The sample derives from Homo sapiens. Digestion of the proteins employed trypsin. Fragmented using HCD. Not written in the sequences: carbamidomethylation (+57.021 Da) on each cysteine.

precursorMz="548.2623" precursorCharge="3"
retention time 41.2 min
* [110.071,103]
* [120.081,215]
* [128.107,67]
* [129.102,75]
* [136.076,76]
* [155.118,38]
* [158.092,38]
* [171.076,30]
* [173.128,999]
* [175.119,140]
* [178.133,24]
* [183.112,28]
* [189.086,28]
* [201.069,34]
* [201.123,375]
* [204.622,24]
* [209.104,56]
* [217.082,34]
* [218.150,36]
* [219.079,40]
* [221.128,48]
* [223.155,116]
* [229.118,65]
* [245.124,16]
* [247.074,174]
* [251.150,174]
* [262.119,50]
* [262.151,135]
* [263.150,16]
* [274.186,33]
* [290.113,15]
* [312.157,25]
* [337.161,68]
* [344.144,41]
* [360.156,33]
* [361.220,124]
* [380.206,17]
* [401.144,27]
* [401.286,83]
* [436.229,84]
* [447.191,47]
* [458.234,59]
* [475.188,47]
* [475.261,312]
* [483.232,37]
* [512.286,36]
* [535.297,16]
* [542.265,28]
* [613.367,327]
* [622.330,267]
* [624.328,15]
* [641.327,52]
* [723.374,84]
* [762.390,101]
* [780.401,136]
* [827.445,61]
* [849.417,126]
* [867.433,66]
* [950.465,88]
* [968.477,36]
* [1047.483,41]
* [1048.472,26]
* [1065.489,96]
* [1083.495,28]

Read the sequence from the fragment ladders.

The 3+ precursor ion, m/z 548.2623, has neutral mass 1641.765 Da.

y series | from C-terminus | start H2O + H+ (19.018):
y1 175.119: +156.101 = R
y2 262.151: +87.032 = S
y3 361.220: +99.069 = V
y4 475.261: +114.041 = N
y5 622.330: +147.069 = F
y6 723.374: +101.044 = T
y7 780.401: +57.027 = G
y8 867.433: +87.032 = S
y9 968.477: +101.044 = T
y10 1083.495: +115.018 = D
Last y -> MH+ (whole peptide): 559.28 = a gap of unknown composition

Reading from the N-terminal end, the b series starts at a proton (1.007):
b2 201.123: +200.116 = perhaps L/I + S, or T + V (order unknown)
b4 447.191: +246.068 = perhaps D + M (order unknown)

From b 447.191, y 1083.495 and the neutral mass: 113.09 = L/I

Result: [200.116 Da][246.068 Da]LDTSGTFNVSR, incomplete where a mass is shown. L is written for L/I.

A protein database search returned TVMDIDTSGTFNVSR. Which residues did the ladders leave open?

TV weighs 200.116, for the gap of 200.116.
MD weighs 246.067, for the gap of 246.068.
Peptide mass: 1641.767 Da (calculated).

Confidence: very strong, 99%
Annotation:
F immonium 120.081
y1-NH3 158.092
int. TS-H2O 171.076
a2 173.128
y1 175.119
b2-H2O 183.112
int. TS 189.086
b2 201.123
int. DT 217.082
int. MD-CO 219.079
int. DI 229.118
y2-NH3 245.124
int. MD 247.074
int. FN 262.119
y2 262.151
int. DID 344.144
int. MDI 360.156
y3 361.220
b4 447.191
y4-NH3 458.234
int. MDID 475.188
y4 475.261
y5 622.330
y6 723.374
y7-H2O 762.390
y7 780.401
y8-H2O 849.417
y8 867.433
y9-H2O 950.465
y9 968.477
y10-H2O 1065.489
y10 1083.495